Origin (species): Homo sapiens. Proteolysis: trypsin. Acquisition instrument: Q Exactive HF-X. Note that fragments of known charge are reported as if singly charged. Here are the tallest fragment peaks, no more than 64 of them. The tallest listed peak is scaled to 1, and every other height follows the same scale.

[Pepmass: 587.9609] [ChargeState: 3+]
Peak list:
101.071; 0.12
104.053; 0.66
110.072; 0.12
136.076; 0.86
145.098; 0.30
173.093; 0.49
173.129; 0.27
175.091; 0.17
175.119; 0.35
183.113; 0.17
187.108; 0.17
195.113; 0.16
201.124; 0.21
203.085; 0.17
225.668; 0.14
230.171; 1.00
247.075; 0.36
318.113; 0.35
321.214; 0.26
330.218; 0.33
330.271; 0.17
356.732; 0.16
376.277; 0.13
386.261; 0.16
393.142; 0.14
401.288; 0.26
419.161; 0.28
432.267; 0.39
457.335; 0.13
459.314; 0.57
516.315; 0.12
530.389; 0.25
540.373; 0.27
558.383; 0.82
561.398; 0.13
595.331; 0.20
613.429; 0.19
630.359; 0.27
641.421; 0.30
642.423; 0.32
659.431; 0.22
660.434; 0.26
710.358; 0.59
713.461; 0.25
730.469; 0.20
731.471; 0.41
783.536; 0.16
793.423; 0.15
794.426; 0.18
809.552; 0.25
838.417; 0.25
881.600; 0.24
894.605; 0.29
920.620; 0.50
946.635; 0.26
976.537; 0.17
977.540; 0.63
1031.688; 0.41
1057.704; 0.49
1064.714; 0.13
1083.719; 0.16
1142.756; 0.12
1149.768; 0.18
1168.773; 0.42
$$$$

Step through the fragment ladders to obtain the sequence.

For precursor m/z 587.9609 and charge 3+: neutral mass 1760.861 Da.

y series, C-terminal residue first, counted from water plus a proton (19.018):
y1 175.119: +156.101 = R
y3 401.288: +226.169 = a mass that would fit L/I + L/I
y4 516.315: +115.027 = D
y5 630.359: +114.044 = N
y6 793.423: +163.064 = Y
From the final y ion to the whole peptide (MH+): 968.45 = an unresolved gap

From the N-terminus, the b series, with one proton (1.007) as its origin:
b2 432.267: +431.260 = a gap that fits A + M, or T + T, after taking off the terminal +229.16 (order open)
b3 595.331: +163.064 = Y
b4 710.358: +115.027 = D
b5 838.417: +128.059 = Q

Across the two ladders, b 838.417 to the complement of y 793.423: 131.04 = M

What the steps support is <431.260>YDQMYND<226.169>R; they leave the rest open.

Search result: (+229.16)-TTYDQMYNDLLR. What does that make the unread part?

431.260 Da is (+229.16)-TT, whose residues add up to 431.258.
226.169 Da is LL, whose residues add up to 226.168.
The whole peptide comes to 1760.861 Da, against 1760.861 measured.

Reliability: firm
Assigned peaks: 101.071 immonium Q, 104.053 immonium M, 136.076 immonium Y, 175.119 y1, 230.171 tag ion, 393.142 int. YND, 401.288 y3, 432.267 b2, 516.315 y4, 595.331 b3, 630.359 y5, 710.358 b4, 793.423 y6, 838.417 b5